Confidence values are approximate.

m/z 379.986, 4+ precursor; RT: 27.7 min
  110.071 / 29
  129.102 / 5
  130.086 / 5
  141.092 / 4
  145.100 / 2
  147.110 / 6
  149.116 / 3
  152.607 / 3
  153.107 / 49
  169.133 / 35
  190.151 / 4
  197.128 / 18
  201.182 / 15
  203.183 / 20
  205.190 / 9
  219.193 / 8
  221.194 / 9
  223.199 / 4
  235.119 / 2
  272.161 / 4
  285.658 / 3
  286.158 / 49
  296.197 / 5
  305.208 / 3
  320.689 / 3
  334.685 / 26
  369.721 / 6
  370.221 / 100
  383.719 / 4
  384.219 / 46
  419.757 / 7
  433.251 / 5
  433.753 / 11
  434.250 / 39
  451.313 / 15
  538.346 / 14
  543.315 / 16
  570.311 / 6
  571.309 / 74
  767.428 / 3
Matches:
- (+304.21)-EHPVVISK(+304.21) [confident]
Modified residues: an iTRAQ 8-plex tag on the N-terminus and an iTRAQ 8-plex tag on K8
Matched intensity: 58%
Observed mass: 1515.915 Da
Residues whose order the peaks leave open: none
Identified fragments: 571.309 -> b2, 286.158 -> b2²⁺, 384.219 -> b4²⁺, 434.250 -> b1, 169.133 -> internal PV-CO, 110.071 -> immonium H, 334.685 -> b3²⁺, 197.128 -> internal PV, 543.315 -> a2, 451.313 -> y1, 538.346 -> y2, 433.753 -> b5²⁺, 433.251 -> internal HPVV, 296.197 -> internal PVV, 305.208 -> whole tag, 767.428 -> b4

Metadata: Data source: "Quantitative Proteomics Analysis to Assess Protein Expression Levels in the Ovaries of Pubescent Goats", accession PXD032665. Sample from Capra hircus. Experimental condition: strain: Anhui white goat; material: ovary; itraq mix: prepubertal and pubertal ovaries. Proteolytic enzyme: trypsin. Mass spectrometer used: Q Exactive HF.